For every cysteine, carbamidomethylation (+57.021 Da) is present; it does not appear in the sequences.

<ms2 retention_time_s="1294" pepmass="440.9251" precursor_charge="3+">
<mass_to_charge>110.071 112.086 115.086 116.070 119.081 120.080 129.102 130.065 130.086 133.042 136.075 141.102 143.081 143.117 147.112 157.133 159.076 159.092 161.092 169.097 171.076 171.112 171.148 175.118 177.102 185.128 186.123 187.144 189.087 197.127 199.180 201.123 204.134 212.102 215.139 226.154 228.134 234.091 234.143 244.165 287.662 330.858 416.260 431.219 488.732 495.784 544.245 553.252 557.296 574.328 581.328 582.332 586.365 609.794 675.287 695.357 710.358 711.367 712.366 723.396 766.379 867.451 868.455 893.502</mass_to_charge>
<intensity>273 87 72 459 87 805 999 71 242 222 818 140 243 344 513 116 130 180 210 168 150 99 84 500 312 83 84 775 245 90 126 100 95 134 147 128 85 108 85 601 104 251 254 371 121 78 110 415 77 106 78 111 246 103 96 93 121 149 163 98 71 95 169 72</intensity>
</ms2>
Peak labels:
y1 +R	175.118
y3 +QL	416.260
y5 +GI	586.365
b2^2 +KK	129.102
y7-17^2	431.219
Imm-R-17	112.086
Imm-Y	136.075
Candidates:
- KKVSEYGIQLR (90%)
PTMs: none | Formula: C59H101N17O17 | Precursor mass error: -2.0 ppm | Share of listed intensity explained: 24% | Bonds covered: 4 of 10 | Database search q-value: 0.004 | Stretches of unproven order: V3-Y6, G7-I8, Q9-L10

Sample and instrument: Experimental condition: organism: human gut metagenome; material: feces (ex vivo cultured gut microbiota). Peptides were produced with trypsin as the protease. MS2 spectra: HCD, acquired on Orbitrap Exploris 480.